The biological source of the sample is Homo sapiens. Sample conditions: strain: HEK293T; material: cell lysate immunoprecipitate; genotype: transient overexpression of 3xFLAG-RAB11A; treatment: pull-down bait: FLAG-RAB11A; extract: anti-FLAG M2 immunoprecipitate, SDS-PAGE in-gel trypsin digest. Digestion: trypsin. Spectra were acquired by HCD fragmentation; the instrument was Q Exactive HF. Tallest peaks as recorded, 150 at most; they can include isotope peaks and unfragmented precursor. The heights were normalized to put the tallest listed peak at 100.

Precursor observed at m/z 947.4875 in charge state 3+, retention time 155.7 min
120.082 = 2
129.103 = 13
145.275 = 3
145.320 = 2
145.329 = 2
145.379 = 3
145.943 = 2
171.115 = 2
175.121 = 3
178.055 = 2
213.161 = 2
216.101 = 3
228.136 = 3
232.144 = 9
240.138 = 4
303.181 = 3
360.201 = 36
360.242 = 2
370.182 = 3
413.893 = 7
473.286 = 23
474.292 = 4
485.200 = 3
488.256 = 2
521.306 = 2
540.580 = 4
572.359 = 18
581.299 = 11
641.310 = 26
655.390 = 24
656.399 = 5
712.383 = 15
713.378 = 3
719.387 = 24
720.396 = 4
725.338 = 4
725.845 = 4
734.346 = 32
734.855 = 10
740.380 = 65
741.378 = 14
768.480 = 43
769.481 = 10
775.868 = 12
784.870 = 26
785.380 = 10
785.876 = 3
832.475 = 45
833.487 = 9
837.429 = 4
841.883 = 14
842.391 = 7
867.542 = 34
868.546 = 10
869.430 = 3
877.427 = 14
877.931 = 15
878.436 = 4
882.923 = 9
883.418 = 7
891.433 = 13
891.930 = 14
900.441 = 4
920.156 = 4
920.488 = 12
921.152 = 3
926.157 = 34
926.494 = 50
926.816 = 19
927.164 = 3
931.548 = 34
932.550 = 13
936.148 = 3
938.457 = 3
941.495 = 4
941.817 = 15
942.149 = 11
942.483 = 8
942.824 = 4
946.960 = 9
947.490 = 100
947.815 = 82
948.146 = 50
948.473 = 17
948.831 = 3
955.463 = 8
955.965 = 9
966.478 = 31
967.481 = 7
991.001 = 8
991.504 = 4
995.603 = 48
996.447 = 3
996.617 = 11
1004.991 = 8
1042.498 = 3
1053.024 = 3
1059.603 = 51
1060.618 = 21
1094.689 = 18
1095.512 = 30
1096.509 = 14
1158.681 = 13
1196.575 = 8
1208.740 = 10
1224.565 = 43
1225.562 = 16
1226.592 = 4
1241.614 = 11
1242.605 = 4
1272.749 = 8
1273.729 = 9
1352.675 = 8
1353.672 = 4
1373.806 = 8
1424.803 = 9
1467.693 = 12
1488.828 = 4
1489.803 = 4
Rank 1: C[+39.9949]LLDRVPEEEKDTNVQVLM[+15.9949]VLGAGR
Match probability: 70%
Competing matches: other 30%
Observed mass: 2839.441 Da
Peak annotations:
- internal LG, 171.115
- y1, 175.121
- internal VL, 213.161
- internal TN, 216.101
- internal VQ, 228.136
- y2, 232.144
- y3, 303.181
- y4, 360.201
- b3, 370.182
- y5, 473.286
- y5 M+1, 474.292
- b4, 485.200
- internal QVLM[+15.9949], 488.256
- y6, 572.359
- b5, 641.310
- y7-CH4SO, 655.390
- y7-CH4SO M+1, 656.399
- a6, 712.383
- y7, 719.387
- y7 M+1, 720.396
- b12-H2O^2+, 725.338
- b12-H2O^2+ M+1, 725.845
- b12^2+, 734.346
- b6, 740.380
- b6 M+1, 741.378
- y8-CH4SO, 768.480
- y8-CH4SO M+1, 769.481
- b13-H2O^2+, 775.868
- b13^2+, 784.870
- y8, 832.475
- b7, 837.429
- b14^2+, 841.883
- b14^2+ M+1, 842.391
- y9-CH4SO, 867.542
- y9-CH4SO M+1, 868.546
- b15-NH3^2+, 882.923
- b15-NH3^2+ M+1, 883.418
- b15^2+, 891.433
- b15^2+ M+1, 891.930
- prec-CH4SO^3+, 926.157
- prec-CH4SO^3+ M+1, 926.494
- y9, 931.548
- y9 M+1, 932.550
- prec-H2O^3+, 941.495
- prec-NH3^3+, 941.817
- prec-NH3^3+ M+1, 942.149
- prec-NH3^3+ M+2, 942.483
- prec-NH3^3+ M+3, 942.824
- prec^3+, 947.490
- b16^2+, 955.463
- b16^2+ M+1, 955.965
- b8, 966.478
- b8 M+1, 967.481
- y10-CH4SO, 995.603
- b17^2+, 1004.991
- b18-NH3^2+, 1053.024
- y10, 1059.603
- b9, 1095.512
- b9 M+1, 1096.509
- y11, 1158.681
- a10, 1196.575
- b10, 1224.565
- b10 M+1, 1225.562
- b11, 1352.675
- b11 M+1, 1353.672
- y14-CH4SO, 1424.803
- b12, 1467.693